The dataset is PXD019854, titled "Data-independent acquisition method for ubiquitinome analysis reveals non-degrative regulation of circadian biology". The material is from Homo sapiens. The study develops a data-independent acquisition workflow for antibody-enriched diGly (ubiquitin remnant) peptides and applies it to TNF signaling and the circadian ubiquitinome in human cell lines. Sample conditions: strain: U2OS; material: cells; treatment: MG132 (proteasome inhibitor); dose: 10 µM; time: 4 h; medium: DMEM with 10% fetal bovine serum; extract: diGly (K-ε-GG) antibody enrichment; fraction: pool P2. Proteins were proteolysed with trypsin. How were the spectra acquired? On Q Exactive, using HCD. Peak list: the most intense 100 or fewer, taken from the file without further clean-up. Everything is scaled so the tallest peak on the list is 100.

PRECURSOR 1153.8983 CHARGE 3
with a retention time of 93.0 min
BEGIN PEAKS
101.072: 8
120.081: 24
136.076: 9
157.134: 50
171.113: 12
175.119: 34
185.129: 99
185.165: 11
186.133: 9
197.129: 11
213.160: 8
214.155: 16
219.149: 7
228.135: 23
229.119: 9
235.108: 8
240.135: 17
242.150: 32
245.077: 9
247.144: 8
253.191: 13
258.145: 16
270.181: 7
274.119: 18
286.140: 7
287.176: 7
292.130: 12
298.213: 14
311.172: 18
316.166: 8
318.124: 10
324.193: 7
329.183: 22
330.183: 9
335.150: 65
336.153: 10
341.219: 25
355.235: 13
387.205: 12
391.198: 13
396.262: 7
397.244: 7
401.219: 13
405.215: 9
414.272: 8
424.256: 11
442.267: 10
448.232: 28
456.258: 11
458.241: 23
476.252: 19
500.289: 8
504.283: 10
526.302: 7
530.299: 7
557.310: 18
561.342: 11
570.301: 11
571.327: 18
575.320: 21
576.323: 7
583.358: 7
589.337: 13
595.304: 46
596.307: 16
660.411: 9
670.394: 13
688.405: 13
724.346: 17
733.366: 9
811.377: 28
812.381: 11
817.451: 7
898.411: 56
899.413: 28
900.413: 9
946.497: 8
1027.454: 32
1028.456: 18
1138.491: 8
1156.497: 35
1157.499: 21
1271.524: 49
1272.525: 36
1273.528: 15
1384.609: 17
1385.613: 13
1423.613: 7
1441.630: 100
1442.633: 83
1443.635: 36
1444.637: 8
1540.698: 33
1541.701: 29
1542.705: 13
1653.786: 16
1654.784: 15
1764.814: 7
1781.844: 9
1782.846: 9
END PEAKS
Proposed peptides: {"LALGSFVEEYNNK(gg)VQLVGLDEESSEFIC(cam)R": 0.99}
Monoisotopic mass: 3458.6664 Da; From protein: DDB1- and CUL4-associated factor 7 (DCAF7, P61962); Position in protein: 34-62; Organism: Homo sapiens; Neutral mass: 3458.673 Da
Ions assigned:
m/z 175.119: y1
m/z 335.150: y2
m/z 448.232: y3
m/z 595.304: y4
m/z 724.346: y5
m/z 811.377: y6
m/z 898.411: y7
m/z 1027.454: y8
m/z 1156.497: y9
m/z 1271.524: y10
m/z 1384.609: y11
m/z 1441.630: y12
m/z 1540.698: y13
m/z 1653.786: y14
m/z 1781.844: y15
m/z 185.129: b2
m/z 298.213: b3
m/z 355.235: b4
m/z 442.267: b5
m/z 589.337: b6
m/z 688.405: b7
m/z 817.451: b8
m/z 946.497: b9
m/z 318.124: y2-NH3
m/z 1138.491: y9-H2O
m/z 1423.613: y12-H2O
m/z 1764.814: y15-NH3
m/z 424.256: b5-H2O
m/z 571.327: b6-H2O
m/z 670.394: b7-H2O
m/z 157.134: a2
m/z 414.272: a5
m/z 561.342: a6
m/z 660.411: a7
m/z 171.113: int(LG)
m/z 185.165: int(LV-CO)
m/z 213.160: int(LV)
m/z 214.155: int(QL-CO)
m/z 219.149: int(FV-CO)
m/z 228.135: int(VQ)
m/z 229.119: int(VE)
m/z 235.108: int(SF)
m/z 240.135: int(LGS-H2O)
m/z 242.150: int(QL)
m/z 245.077: int(DE)
m/z 247.144: int(FV)
m/z 258.145: int(LGS)
m/z 270.181: int(LVG)
m/z 274.119: int(GSF-H2O)
m/z 286.140: int(GLD)
m/z 292.130: int(GSF)
m/z 329.183: int(ALGS)
m/z 341.219: int(VQL)
m/z 391.198: int(GSFV)
m/z 405.215: int(LGSF)
m/z 456.258: int(NK(gg)V)
m/z 570.301: int(NNK(gg)V)
m/z 583.358: int(K(gg)VQL)
m/z 101.072: imm. Q
m/z 120.081: imm. F
m/z 136.076: imm. Y
m/z 186.133: b2 13C
m/z 330.183: int(ALGS) 13C
m/z 336.153: y2 13C
m/z 596.307: y4 13C
m/z 812.381: y6 13C
m/z 899.413: y7 13C
m/z 900.413: y7 13C2
m/z 1028.456: y8 13C
m/z 1157.499: y9 13C
m/z 1272.525: y10 13C
m/z 1273.528: y10 13C2
m/z 1385.613: y11 13C
m/z 1442.633: y12 13C
m/z 1443.635: y12 13C2
m/z 1444.637: y12 13C3
m/z 1541.701: y13 13C
m/z 1542.705: y13 13C2
m/z 1654.784: y14 13C
m/z 1782.846: y15 13C